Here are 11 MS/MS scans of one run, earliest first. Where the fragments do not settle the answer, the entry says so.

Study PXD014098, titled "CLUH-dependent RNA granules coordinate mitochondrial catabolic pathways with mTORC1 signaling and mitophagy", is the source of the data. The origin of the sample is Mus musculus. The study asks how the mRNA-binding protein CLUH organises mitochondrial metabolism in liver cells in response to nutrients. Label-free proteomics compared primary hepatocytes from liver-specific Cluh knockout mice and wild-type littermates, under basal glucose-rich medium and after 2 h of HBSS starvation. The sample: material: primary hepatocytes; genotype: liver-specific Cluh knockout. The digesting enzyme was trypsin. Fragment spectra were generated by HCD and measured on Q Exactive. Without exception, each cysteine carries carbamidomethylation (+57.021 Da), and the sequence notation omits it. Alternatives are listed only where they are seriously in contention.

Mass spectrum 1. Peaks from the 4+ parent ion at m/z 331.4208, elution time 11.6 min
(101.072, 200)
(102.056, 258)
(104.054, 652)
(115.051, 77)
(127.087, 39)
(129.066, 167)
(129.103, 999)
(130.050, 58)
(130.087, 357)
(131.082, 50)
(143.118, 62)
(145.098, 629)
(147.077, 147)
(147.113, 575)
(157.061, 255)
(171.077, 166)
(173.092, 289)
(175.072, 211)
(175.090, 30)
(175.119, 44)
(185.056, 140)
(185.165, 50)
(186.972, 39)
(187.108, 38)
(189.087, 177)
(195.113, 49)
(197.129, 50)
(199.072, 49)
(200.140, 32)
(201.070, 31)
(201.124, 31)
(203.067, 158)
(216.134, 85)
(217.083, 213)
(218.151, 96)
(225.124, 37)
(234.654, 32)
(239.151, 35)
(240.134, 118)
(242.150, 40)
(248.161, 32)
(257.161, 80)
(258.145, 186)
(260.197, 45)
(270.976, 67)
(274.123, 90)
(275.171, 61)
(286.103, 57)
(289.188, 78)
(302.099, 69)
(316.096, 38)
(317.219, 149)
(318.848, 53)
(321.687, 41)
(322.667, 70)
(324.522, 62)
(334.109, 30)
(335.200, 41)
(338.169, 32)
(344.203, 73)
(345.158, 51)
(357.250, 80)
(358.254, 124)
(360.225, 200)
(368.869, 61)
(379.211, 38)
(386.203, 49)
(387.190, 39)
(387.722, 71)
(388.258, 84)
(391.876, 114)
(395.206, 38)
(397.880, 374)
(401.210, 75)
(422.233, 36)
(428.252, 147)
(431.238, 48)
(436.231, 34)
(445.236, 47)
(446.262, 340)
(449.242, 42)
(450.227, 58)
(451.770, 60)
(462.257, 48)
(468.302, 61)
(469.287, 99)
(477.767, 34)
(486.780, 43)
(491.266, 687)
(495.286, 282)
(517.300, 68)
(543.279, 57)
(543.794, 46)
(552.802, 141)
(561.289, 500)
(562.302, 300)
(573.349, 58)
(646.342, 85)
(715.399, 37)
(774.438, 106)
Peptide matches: {"MSDSKKEELQK": 0.99}
Interpreted peaks: 101.07 (imm(Q)) | 102.06 (imm(E)) | 104.05 (imm(M)) | 129.10 (y1-H2O) | 130.09 (y1-NH3) | 147.11 (y1) | 201.07 (b2-H2O) | 257.16 (y2-H2O) | 258.15 (y2-NH3) | 275.17 (y2) | 316.10 (b3-H2O) | 334.11 (b3) | 368.87 (y9^3) | 379.21 (y6-NH3^2) | 387.19 (internal-KEE) | 387.72 (y6^2) | 388.26 (y3) | 397.88 (y10^3) | 451.77 (y7^2) | 495.29 (y8^2) | 517.30 (y4) | 543.79 (y9-H2O^2) | 552.80 (y9^2) | 646.34 (y5) | 774.44 (y6)

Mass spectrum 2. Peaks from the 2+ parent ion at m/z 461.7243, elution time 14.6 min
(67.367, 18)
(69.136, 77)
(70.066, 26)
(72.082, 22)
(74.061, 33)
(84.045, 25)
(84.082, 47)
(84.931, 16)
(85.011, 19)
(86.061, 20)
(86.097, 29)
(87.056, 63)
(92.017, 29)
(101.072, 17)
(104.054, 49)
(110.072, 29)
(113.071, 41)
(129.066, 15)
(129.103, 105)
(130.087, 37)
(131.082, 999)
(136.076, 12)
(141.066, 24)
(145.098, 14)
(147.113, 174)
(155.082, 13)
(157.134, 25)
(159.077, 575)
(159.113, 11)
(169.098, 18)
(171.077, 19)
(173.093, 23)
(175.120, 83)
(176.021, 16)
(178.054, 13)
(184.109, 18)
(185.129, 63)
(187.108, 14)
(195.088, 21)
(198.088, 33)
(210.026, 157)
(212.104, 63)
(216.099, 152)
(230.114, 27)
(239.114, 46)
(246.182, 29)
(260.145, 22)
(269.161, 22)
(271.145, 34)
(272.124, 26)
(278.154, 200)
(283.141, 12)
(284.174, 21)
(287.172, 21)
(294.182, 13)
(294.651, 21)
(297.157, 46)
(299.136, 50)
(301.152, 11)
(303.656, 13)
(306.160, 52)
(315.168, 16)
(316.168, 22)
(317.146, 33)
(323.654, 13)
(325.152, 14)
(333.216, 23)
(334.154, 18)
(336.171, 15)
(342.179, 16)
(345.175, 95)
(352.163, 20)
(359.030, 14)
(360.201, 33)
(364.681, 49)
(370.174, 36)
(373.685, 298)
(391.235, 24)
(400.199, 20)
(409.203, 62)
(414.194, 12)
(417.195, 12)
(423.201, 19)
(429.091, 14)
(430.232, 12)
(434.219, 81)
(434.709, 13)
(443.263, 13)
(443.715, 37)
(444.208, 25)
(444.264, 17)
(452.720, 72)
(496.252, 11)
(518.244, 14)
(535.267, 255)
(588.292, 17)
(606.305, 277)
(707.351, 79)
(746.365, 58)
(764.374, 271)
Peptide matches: {"SAGTATQMR": 0.99}
Interpreted peaks: 74.06 (imm(T)) | 84.05 (imm(Q-NH3)) | 101.07 (imm(Q)) | 104.05 (imm(M)) | 129.07 (internal-AG) | 131.08 (a2) | 141.07 (b2-H2O) | 145.10 (internal-TA-CO) | 155.08 (internal-TA-H2O) | 159.08 (b2) | 173.09 (internal-TA) | 175.12 (y1) | 198.09 (b3-H2O) | 212.10 (internal-TQ-H2O) | 216.10 (b3) | 230.11 (internal-TQ) | 283.14 (internal-ATQ-H2O) | 294.65 (y5-H2O^2) | 299.14 (b4-H2O) | 301.15 (internal-ATQ) | 303.66 (y5^2) | 306.16 (y2) | 317.15 (b4) | 345.18 (y6-H2O^2) | 370.17 (b5-H2O) | 373.69 (y7-H2O^2) | 409.20 (y8-H2O^2) | 417.20 (y3-NH3) | 434.22 (y3) | 452.72 (precursor-H2O^2) | 518.24 (y4-NH3) | 535.27 (y4) | 588.29 (y5-H2O) | 606.31 (y5) | 707.35 (y6) | 746.37 (y7-H2O) | 764.37 (y7)

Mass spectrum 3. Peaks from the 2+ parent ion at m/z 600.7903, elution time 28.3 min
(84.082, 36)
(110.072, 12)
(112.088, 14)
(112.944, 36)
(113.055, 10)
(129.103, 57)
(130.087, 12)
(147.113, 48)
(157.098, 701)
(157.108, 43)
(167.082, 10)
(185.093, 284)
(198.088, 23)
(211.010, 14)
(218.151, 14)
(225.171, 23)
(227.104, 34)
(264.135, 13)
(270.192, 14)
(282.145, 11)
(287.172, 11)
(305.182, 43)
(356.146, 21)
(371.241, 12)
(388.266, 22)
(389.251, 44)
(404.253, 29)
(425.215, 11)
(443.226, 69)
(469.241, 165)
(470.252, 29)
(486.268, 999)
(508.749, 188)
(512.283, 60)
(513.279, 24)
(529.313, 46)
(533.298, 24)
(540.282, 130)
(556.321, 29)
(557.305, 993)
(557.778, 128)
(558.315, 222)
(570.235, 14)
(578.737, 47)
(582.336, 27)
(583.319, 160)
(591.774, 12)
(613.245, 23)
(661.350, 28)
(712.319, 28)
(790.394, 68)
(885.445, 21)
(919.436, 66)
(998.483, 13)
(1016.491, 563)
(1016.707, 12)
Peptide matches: {"SPPEEQEVSAK": 0.99}
Interpreted peaks: 84.08 (imm(K-NH3)) | 129.10 (y1-H2O) | 130.09 (y1-NH3) | 147.11 (y1) | 157.10 (a2) | 167.08 (b2-H2O) | 185.09 (b2) | 218.15 (y2) | 264.14 (b3-H2O) | 282.15 (b3) | 287.17 (y3-H2O) | 305.18 (y3) | 356.15 (internal-PEE) | 404.25 (y4) | 508.75 (y9^2) | 533.30 (y5) | 613.25 (internal-PEEQE) | 661.35 (y6) | 712.32 (internal-PEEQEV) | 790.39 (y7) | 919.44 (y8) | 998.48 (y9-H2O) | 1016.49 (y9)

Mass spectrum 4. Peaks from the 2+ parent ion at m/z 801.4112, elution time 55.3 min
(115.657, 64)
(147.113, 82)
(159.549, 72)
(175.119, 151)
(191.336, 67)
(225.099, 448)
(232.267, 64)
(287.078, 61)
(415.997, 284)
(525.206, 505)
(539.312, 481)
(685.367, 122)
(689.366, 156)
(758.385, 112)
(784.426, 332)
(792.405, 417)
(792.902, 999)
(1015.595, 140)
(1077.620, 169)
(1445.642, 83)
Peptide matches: {"SHGQDYLVGNRLSR": 0.60}
Interpreted peaks: 175.12 (y1) | 225.10 (b2) | 525.21 (b5) | 539.31 (y9^2) | 689.37 (y12^2) | 792.41 (precursor-H2O^2) | 792.90 (precursor-NH3^2) | 1077.62 (y9)

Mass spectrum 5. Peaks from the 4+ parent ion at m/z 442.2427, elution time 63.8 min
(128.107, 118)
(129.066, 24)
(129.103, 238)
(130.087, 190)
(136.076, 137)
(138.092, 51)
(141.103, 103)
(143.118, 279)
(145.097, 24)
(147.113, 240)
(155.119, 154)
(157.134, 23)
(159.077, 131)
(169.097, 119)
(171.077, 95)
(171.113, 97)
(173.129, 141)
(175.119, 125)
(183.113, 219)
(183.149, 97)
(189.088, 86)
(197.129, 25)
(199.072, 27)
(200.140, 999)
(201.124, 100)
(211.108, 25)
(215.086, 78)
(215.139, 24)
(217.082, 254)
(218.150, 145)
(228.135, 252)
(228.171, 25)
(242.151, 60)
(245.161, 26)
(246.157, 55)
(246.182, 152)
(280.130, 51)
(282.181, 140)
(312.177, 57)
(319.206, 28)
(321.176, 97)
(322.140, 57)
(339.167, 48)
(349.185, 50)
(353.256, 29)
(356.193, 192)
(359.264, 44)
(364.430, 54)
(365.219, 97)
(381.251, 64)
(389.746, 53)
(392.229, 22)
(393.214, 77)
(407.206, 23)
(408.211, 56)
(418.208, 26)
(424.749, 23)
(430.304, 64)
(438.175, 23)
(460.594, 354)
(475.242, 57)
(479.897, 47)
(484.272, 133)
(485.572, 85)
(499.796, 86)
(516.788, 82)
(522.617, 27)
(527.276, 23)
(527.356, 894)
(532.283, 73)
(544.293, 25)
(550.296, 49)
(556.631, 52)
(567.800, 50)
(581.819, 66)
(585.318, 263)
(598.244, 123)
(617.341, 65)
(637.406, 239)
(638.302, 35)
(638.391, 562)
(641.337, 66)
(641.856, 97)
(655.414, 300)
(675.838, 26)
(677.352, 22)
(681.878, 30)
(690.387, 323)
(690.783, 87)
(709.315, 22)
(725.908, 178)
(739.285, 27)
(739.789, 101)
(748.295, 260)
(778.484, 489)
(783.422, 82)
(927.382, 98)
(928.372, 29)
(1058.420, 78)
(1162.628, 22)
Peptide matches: {"VTDAPIHTTRDELVAK": 0.99}
Interpreted peaks: 129.10 (y1-H2O) | 130.09 (y1-NH3) | 147.11 (y1) | 173.13 (a2) | 183.11 (b2-H2O) | 200.14 (y2-H2O) | 201.12 (b2) | 218.15 (y2) | 282.18 (internal-API) | 430.30 (y4) | 460.59 (y12^3) | 484.27 (y13^3) | 516.79 (y9^2) | 522.62 (y14^3) | 550.30 (internal-PIHTT) | 585.32 (y10^2) | 641.86 (y11^2) | 681.88 (y12-NH3^2) | 690.39 (y12^2) | 725.91 (y13^2) | 783.42 (y14^2)
Another precursor seems to contribute: NLQPAIVK [z=2] - 228.14 (b2) | 246.18 (y2) | 356.19 (b3) | 359.26 (y3) | 527.36 (y5) | 655.41 (y6)

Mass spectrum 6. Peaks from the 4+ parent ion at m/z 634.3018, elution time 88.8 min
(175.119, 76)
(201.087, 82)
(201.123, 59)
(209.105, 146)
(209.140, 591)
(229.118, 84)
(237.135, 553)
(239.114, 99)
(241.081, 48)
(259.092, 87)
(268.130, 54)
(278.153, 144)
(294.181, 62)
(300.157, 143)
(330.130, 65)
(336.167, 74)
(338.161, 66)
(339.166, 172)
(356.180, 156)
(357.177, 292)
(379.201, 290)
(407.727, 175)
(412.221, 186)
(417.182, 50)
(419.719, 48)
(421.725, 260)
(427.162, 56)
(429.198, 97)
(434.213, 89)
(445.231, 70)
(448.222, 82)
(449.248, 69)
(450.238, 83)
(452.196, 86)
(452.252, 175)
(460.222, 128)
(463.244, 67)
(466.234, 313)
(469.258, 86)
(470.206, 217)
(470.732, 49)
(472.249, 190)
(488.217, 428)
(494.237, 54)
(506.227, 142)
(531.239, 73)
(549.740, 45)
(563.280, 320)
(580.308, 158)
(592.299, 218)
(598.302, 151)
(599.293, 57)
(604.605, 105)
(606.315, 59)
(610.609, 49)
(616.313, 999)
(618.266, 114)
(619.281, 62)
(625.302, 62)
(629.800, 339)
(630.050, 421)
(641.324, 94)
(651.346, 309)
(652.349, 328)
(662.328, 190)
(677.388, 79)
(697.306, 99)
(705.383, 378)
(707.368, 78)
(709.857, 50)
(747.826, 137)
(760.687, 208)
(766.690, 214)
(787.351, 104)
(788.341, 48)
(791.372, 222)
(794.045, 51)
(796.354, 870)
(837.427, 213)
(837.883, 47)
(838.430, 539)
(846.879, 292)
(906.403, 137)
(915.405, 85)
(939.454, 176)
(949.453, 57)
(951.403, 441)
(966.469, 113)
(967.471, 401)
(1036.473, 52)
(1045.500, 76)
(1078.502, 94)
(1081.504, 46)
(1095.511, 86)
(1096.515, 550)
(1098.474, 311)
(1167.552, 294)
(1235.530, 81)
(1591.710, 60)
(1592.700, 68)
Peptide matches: {"HVHAFIHTPTGTHFCEVEQMR": 0.99}
Interpreted peaks: 175.12 (y1) | 201.12 (internal-EV-CO) | 209.11 (internal-HA) | 209.14 (a2) | 229.12 (internal-EV) | 237.14 (b2) | 239.11 (internal-HT) | 300.16 (internal-TPT) | 336.17 (internal-HTP) | 339.17 (internal-VEQ-H2O) | 356.18 (b3-H2O) | 357.18 (internal-VEQ) | 421.73 (b7^2) | 445.23 (b4) | 449.25 (internal-IHTP) | 463.24 (b8-H2O^2) | 469.26 (internal-HAFI) | 472.25 (b8^2) | 488.22 (internal-VEQM) | 494.24 (internal-PTGTH) | 531.24 (y13^3) | 549.74 (y8^2) | 592.30 (b5) | 610.61 (y15^3) | 618.27 (y9^2) | 629.80 (precursor-H2O^4) | 630.05 (precursor-NH3^4) | 641.32 (b12-H2O^2) | 662.33 (y5) | 677.39 (a6) | 697.31 (y11^2) | 705.38 (b6) | 709.86 (b13-H2O^2) | 747.83 (y12^2) | 766.69 (y19^3) | 791.37 (y6) | 796.35 (y13^2) | 846.88 (y14^2) | 906.40 (y15-H2O^2) | 915.41 (y15^2) | 951.40 (y7) | 1036.47 (y17-H2O^2) | 1098.47 (y8) | 1235.53 (y9) | 1591.71 (y13) | 1592.70 (y13 isotope)

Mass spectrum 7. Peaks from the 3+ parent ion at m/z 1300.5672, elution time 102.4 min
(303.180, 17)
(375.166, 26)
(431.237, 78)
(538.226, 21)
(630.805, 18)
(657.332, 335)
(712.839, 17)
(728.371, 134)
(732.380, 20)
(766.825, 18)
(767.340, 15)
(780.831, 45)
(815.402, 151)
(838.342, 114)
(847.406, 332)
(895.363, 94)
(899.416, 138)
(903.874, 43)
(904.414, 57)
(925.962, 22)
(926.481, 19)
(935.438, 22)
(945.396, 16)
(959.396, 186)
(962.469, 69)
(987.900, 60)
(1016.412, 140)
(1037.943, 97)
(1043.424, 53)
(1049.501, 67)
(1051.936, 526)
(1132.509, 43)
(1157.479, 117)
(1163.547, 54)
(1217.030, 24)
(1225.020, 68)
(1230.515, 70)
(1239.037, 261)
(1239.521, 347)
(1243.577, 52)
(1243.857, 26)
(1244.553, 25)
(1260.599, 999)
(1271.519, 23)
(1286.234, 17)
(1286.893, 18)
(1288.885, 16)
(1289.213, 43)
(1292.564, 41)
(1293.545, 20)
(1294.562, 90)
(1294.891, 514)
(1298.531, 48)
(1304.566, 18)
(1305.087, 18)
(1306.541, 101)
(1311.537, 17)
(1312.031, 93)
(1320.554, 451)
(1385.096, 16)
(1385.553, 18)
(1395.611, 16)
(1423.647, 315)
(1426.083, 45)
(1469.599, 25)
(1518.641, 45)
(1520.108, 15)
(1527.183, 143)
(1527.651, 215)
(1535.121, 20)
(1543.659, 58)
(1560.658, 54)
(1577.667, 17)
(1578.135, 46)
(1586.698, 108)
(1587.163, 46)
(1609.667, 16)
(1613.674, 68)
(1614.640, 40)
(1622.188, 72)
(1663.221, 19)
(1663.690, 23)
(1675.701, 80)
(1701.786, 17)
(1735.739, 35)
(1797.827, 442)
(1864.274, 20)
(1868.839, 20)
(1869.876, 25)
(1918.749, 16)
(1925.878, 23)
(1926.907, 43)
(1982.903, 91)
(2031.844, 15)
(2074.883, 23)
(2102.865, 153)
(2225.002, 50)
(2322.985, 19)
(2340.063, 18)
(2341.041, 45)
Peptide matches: {"VANYQRDGPMCMHDNQGGAPNYYPNSFSAPEQQR": 0.99}
Interpreted peaks: 303.18 (y2) | 375.17 (internal-PNY) | 431.24 (y3) | 630.81 (y11^2) | 657.33 (y5) | 728.37 (y6) | 732.38 (b6) | 780.83 (b13^2) | 815.40 (y7) | 838.34 (b14^2) | 847.41 (b7) | 895.36 (b15^2) | 899.42 (y15^2) | 904.41 (b8) | 959.40 (b16^2) | 962.47 (y8) | 987.90 (b17^2) | 1016.41 (b18^2) | 1043.42 (b19-NH3^2) | 1049.50 (y9) | 1051.94 (b19^2) | 1132.51 (b10) | 1157.48 (b21^2) | 1163.55 (y10) | 1230.52 (b22-NH3^2) | 1243.58 (y11-NH3) | 1243.86 (y32^3) | 1260.60 (y11) | 1292.56 (b11) | 1294.56 (precursor-H2O^3) | 1294.89 (precursor-NH3^3) | 1304.57 (y23^2) | 1311.54 (b23-H2O^2) | 1312.03 (b23-NH3^2) | 1320.55 (b23^2) | 1423.65 (y12) | 1426.08 (b25^2) | 1469.60 (b26^2) | 1518.64 (y27-NH3^2) | 1560.66 (b13) | 1577.67 (b28-H2O^2) | 1578.14 (b28-NH3^2) | 1613.67 (b29-NH3^2) | 1622.19 (b29^2) | 1675.70 (b14) | 1797.83 (y15) | 1868.84 (y16) | 1925.88 (y17) | 1982.90 (y18) | 2031.84 (b18) | 2102.87 (b19) | 2225.00 (y20) | 2322.99 (y21-NH3) | 2340.06 (y21)

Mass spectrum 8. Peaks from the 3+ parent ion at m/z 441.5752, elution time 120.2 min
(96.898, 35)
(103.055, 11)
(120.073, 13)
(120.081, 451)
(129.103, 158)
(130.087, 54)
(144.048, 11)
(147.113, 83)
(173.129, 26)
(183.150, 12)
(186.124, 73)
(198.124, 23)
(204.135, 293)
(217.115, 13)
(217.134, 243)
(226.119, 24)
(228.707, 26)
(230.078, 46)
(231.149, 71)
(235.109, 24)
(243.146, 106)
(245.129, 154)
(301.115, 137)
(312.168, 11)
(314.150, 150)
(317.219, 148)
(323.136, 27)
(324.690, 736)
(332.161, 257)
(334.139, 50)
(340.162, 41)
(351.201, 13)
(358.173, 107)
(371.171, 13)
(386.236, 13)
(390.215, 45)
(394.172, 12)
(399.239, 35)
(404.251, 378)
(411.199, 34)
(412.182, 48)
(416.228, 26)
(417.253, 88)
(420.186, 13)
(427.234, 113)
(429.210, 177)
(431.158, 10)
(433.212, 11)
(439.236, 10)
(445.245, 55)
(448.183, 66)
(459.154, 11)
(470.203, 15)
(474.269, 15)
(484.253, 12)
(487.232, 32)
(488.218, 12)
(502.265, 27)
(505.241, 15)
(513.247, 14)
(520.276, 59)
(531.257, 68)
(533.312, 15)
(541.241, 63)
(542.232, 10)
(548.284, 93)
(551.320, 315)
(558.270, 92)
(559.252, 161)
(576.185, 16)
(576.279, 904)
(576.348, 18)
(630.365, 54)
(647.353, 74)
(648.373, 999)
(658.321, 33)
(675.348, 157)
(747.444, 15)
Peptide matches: {"KNDAFVPFSIGK": 0.99}
Interpreted peaks: 120.08 (imm(F)) | 129.10 (y1-H2O) | 130.09 (y1-NH3) | 147.11 (y1) | 186.12 (y2-H2O) | 204.14 (y2) | 217.13 (internal-PF-CO) | 226.12 (b2-NH3) | 230.08 (internal-ND) | 235.11 (internal-FS) | 243.15 (b2) | 245.13 (internal-PF) | 301.12 (internal-NDA) | 314.15 (internal-PFS-H2O) | 317.22 (y3) | 324.69 (y6^2) | 332.16 (internal-PFS) | 334.14 (internal-DAF) | 340.16 (b3-H2O) | 358.17 (b3) | 386.24 (y4-H2O) | 404.25 (y4) | 411.20 (b4-H2O) | 412.18 (b4-NH3) | 429.21 (b4) | 433.21 (internal-DAFV) | 445.25 (internal-PFSI) | 448.18 (internal-NDAF) | 474.27 (y9-H2O^2) | 502.27 (internal-PFSIG) | 533.31 (y5-H2O) | 548.28 (a5) | 551.32 (y5) | 558.27 (b5-H2O) | 559.25 (b5-NH3) | 576.28 (b5) | 630.37 (y6-H2O) | 647.35 (a6) | 648.37 (y6) | 658.32 (b6-NH3) | 675.35 (b6) | 747.44 (y7)

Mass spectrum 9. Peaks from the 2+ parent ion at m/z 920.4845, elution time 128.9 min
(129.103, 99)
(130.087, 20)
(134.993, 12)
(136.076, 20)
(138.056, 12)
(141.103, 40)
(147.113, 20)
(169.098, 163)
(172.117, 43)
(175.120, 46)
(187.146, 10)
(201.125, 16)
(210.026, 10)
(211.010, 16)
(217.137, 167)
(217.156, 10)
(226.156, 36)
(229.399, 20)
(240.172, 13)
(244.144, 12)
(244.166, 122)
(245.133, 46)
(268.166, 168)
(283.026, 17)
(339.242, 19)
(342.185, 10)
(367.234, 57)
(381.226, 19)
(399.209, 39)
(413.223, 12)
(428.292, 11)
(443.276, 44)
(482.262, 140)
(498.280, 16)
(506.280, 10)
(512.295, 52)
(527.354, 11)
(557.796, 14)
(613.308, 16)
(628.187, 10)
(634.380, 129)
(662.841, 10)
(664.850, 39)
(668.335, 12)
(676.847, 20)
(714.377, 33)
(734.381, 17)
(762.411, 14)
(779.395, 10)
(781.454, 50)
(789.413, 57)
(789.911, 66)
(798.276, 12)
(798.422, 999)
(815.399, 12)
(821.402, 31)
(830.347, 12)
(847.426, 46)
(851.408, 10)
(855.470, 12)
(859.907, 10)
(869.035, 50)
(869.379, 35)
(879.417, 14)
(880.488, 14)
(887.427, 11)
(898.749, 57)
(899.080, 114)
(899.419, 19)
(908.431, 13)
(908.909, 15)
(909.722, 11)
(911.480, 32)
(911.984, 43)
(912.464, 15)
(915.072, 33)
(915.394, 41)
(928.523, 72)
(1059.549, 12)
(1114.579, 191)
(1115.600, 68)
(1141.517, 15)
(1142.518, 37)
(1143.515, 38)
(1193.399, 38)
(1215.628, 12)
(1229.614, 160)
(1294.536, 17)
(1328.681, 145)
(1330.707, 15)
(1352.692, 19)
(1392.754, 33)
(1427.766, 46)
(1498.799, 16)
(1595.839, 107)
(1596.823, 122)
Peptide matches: {"MIPAVVDGEFFPRHPK": 0.99}
Interpreted peaks: 129.10 (y1-H2O) | 130.09 (y1-NH3) | 141.10 (internal-PA-CO) | 147.11 (y1) | 169.10 (internal-PA) | 217.14 (a2) | 226.16 (y2-H2O) | 244.17 (y2) | 245.13 (b2) | 268.17 (internal-PAV) | 342.19 (b3) | 367.23 (internal-PAVV) | 381.23 (y3) | 413.22 (b4) | 482.26 (internal-PAVVD) | 512.30 (b5) | 557.80 (y9^2) | 634.38 (y5) | 664.85 (y11^2) | 714.38 (y12^2) | 781.45 (y6) | 789.41 (y14-H2O^2) | 789.91 (b14-H2O^2) | 798.42 (y14^2) | 847.43 (b15^2) | 911.48 (precursor-H2O^2) | 911.98 (precursor-NH3^2) | 912.46 (b9) | 928.52 (y7) | 1114.58 (y9) | 1229.61 (y10) | 1328.68 (y11) | 1427.77 (y12) | 1498.80 (y13) | 1595.84 (y14) | 1596.82 (b14)

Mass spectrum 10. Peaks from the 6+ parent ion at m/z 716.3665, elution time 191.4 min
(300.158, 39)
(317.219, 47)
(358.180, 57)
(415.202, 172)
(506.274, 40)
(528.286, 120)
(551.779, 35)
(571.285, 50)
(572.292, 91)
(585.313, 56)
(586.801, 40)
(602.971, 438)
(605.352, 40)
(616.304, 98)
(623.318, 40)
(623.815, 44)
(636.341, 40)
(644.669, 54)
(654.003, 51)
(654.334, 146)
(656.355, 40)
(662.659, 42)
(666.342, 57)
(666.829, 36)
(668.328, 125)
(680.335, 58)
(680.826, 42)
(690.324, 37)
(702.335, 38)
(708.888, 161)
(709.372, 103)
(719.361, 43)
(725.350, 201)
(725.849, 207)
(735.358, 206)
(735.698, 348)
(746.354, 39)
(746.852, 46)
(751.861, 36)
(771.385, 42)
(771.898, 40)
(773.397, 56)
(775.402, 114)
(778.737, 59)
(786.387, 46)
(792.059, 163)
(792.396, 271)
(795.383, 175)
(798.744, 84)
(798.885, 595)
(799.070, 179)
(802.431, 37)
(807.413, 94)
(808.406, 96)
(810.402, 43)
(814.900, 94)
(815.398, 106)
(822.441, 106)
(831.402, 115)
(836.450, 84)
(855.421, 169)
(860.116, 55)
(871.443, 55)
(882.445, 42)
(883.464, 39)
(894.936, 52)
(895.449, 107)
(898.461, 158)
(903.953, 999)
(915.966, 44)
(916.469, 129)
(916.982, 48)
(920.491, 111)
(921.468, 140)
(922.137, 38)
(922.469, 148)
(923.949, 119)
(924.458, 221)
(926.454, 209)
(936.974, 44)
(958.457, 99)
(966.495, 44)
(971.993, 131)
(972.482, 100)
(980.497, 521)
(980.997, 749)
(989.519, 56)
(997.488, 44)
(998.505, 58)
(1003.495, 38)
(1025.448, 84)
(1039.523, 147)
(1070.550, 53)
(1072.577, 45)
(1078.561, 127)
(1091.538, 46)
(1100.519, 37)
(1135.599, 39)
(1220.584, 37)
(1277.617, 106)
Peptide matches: {"AFITHGGANGLYEAIHHGIPM[Oxidation]IGIPLFGEQHDNIAHMVAK": 0.90}
Interpreted peaks: 317.22 (y3) | 358.18 (internal-IPM[Oxidation]) | 415.20 (internal-GIPM[Oxidation]) | 528.29 (internal-PM[Oxidation]IGI) | 585.31 (y5) | 602.97 (y16^3) | 616.30 (b18^3) | 623.32 (y11-H2O^2) | 623.82 (y11-NH3^2) | 654.00 (b19^3) | 656.36 (y6) | 666.34 (b7-H2O) | 725.35 (y13^2) | 725.85 (y13^2 isotope) | 735.36 (b21^3) | 735.70 (b21^3 isotope) | 778.74 (y21^3) | 792.06 (b23^3) | 792.40 (b23^3 isotope) | 798.89 (y14^2) | 855.42 (y15^2) | 883.46 (y8) | 894.94 (y16-H2O^2) | 895.45 (b17^2) | 903.95 (y16^2) | 923.95 (b18^2) | 924.46 (b18^2 isotope) | 926.45 (b10) | 971.99 (b19-NH3^2) | 980.50 (b19^2) | 981.00 (b19^2 isotope) | 998.51 (y9) | 1039.52 (b11)

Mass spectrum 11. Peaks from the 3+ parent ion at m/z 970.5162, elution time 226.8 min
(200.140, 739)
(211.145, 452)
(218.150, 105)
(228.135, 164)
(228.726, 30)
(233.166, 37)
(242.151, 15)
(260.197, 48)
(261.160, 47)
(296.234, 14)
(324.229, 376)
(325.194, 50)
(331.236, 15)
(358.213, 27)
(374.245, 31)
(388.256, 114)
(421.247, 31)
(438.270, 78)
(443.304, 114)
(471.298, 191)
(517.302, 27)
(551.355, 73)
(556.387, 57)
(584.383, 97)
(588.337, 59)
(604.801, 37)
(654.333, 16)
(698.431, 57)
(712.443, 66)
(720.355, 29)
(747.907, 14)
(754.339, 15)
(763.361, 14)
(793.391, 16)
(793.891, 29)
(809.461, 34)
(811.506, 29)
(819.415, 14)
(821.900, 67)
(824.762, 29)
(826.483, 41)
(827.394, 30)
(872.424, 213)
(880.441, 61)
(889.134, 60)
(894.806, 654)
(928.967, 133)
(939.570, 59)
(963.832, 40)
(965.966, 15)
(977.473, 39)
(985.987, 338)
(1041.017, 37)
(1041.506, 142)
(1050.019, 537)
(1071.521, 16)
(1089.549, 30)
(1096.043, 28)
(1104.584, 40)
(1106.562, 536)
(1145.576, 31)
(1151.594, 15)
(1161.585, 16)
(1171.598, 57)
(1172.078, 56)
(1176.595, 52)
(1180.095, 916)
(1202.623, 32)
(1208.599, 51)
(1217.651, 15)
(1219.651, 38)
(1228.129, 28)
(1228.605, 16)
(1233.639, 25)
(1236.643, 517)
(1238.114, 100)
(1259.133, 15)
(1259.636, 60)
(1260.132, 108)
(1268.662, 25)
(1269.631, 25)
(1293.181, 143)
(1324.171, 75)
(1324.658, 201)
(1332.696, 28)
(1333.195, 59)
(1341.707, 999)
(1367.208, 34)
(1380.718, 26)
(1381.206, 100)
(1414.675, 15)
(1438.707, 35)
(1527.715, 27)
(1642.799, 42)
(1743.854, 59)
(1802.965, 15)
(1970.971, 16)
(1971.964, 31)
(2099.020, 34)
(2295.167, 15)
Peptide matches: {"NIPLLFLQNITGFMVGRDYEAEGIAK": 0.99}
Interpreted peaks: 200.14 (a2) | 211.15 (internal-IP) | 218.15 (y2) | 228.14 (b2) | 233.17 (internal-LF-CO) | 242.15 (internal-LQ) | 261.16 (internal-LF) | 324.23 (internal-IPL) | 331.24 (y3) | 374.25 (internal-LLF) | 388.26 (y4) | 421.25 (b4-NH3) | 438.27 (b4) | 471.30 (internal-PLLF) | 517.30 (y5) | 551.36 (b5) | 584.38 (internal-PLLFL) | 588.34 (y6) | 604.80 (y11^2) | 654.33 (y12^2) | 698.43 (b6) | 712.44 (internal-PLLFLQ) | 793.39 (y14^2) | 793.89 (y14^2 isotope) | 811.51 (b7) | 821.90 (y15^2) | 872.42 (y16^2) | 880.44 (y8) | 894.81 (y24^3) | 928.97 (y17^2) | 939.57 (b8) | 977.47 (y9-H2O) | 985.99 (y18^2) | 1041.02 (y19-H2O^2) | 1041.51 (y19-NH3^2) | 1050.02 (y19^2) | 1106.56 (y20^2) | 1180.10 (y21^2) | 1208.60 (y11) | 1228.13 (y22-NH3^2) | 1236.64 (y22^2) | 1293.18 (y23^2) | 1332.70 (y24-H2O^2) | 1333.20 (y24-NH3^2) | 1341.71 (y24^2) | 1438.71 (y13) | 1642.80 (y15) | 1743.85 (y16) | 1970.97 (y18) | 1971.96 (y18 isotope) | 2099.02 (y19)